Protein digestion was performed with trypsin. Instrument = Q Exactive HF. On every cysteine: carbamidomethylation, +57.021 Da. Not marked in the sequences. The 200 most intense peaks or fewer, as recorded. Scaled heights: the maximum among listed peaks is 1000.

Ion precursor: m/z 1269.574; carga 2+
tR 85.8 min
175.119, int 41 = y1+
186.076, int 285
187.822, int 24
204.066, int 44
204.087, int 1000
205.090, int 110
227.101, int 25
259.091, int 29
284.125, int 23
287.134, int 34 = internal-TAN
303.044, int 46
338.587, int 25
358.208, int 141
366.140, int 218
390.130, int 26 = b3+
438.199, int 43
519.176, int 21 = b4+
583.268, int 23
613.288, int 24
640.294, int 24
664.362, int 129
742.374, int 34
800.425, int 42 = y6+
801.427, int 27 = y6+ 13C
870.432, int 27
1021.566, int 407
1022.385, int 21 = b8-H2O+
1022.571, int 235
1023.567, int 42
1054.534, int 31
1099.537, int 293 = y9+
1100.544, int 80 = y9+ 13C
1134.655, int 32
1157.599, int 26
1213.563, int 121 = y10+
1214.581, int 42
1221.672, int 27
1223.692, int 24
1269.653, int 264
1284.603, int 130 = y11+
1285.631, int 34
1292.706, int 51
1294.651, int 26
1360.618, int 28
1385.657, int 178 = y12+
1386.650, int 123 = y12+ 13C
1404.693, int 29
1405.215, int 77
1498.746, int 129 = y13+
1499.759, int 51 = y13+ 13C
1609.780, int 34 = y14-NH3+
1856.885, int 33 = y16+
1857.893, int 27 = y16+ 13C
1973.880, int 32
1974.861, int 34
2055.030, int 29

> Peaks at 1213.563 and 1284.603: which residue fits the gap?
Observed difference: 71.040. Matching residue: alanine (A). Residue mass: 71.037.

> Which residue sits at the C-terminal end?
Arginine [R].

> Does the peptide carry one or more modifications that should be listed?
No, there is none to report.

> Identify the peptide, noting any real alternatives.
1. EMEEYTEQLTANPSDYTTFIR (prob. 0.99)

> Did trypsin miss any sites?
None present.

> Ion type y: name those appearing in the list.
y1, y6, y9, y10, y11, y12, y13 and y16.

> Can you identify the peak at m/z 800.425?
The peak at m/z 800.425 belongs to y6+, i.e. the last 6 residues (YTTFIR), charge 1+.

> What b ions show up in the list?
b3 and b4.